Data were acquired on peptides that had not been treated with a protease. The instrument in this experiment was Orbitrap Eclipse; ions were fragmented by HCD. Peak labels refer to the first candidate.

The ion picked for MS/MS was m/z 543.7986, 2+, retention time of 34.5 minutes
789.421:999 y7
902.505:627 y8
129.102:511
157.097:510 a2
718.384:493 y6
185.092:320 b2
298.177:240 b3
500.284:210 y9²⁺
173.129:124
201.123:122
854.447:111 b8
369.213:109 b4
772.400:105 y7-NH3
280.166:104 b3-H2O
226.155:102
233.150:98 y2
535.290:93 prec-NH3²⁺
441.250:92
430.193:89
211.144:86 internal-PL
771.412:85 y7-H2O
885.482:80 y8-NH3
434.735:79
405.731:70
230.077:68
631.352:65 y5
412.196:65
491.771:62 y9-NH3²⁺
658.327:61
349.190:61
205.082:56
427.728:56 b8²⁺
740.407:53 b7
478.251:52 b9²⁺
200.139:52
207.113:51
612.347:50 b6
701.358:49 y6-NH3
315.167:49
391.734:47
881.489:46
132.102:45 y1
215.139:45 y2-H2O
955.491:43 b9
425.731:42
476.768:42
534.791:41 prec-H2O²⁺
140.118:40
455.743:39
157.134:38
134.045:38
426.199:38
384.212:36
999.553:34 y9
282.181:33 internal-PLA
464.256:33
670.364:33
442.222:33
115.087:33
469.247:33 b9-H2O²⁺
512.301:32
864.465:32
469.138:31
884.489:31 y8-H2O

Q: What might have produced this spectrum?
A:
- SPLASRQNTL (very strong)